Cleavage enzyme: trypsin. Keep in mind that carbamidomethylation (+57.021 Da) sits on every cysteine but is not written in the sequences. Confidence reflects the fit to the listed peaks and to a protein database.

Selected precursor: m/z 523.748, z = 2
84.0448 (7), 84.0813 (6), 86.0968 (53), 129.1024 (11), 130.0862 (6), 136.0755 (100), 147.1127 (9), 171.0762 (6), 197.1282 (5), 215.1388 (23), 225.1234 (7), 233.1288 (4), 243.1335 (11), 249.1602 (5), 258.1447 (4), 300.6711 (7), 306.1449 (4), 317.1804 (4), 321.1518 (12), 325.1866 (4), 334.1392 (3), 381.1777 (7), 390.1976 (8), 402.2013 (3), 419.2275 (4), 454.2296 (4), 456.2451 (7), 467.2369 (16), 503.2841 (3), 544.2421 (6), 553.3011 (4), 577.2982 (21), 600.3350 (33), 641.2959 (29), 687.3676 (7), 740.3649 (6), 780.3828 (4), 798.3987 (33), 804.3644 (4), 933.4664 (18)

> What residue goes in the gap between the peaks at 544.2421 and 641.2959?
The distance between the peaks is 97.0538, which fits the residue mass of proline (P), 97.0528.

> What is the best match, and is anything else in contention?
ELYPYSM[Oxidation]K - 0.99

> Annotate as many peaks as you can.
- y1, 147.11
- y3, 381.18
- y4, 544.24
- y5, 641.30
- y5²⁺, 321.15
- y6, 804.36
- b2, 243.13
- y1-H2O, 129.10
- y1-NH3, 130.09
- y3-CH4SO, 317.18
- y5-CH4SO, 577.30
- y6-CH4SO, 740.36
- b2-H2O, 225.12
- a2, 215.14
- E-H2O immonium, 84.04
- K-NH3 immonium, 84.08
- L/I immonium, 86.10
- Y immonium, 136.08

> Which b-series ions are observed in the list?
b2.

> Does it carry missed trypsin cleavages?
No missed cleavages.

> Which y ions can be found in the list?
y1, y3, y4, y5 and y6.

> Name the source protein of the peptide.
Uncharacterized protein (SMACR_05521, A0A8S8ZW50), residues 382 to 389.